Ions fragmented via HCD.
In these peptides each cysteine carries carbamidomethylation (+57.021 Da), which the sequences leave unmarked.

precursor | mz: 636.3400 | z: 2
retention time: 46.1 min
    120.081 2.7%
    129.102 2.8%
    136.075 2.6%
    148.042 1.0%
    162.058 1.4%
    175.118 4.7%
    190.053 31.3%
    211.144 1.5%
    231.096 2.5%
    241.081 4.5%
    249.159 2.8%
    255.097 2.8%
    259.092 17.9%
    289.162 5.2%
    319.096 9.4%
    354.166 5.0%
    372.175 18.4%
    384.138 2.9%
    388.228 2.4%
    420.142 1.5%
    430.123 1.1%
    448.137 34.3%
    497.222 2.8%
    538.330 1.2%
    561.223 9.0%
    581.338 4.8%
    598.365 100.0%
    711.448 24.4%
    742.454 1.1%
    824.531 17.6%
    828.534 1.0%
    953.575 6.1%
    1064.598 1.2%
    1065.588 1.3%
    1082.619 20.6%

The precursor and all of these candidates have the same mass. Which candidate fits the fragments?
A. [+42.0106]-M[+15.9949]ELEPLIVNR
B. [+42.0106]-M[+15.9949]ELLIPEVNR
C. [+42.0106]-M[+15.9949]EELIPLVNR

C, which is [+42.0106]-M[+15.9949]EELIPLVNR. Matched ions (b and y): 9 for A, 7 for B and 12 for C.

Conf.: very likely
Fragment ions: a1+ 162.06; y1+ 175.12; b1+ 190.05; internal-IP 211.14; internal-EE-CO 231.10; internal-EE-H2O 241.08; b2-CH4SO+ 255.10; internal-EE 259.09; y2+ 289.16; b2+ 319.10; internal-EEL-H2O 354.17; internal-EEL 372.18; b3-CH4SO+ 384.14; y3+ 388.23; a3+ 420.14; b3-H2O+ 430.12; b3+ 448.14; b4-CH4SO+ 497.22; b4+ 561.22; y5-NH3+ 581.34; y5+ 598.37; y6+ 711.45; y7+ 824.53; y8+ 953.58; y9-H2O+ 1064.60; y9-NH3+ 1065.59; y9+ 1082.62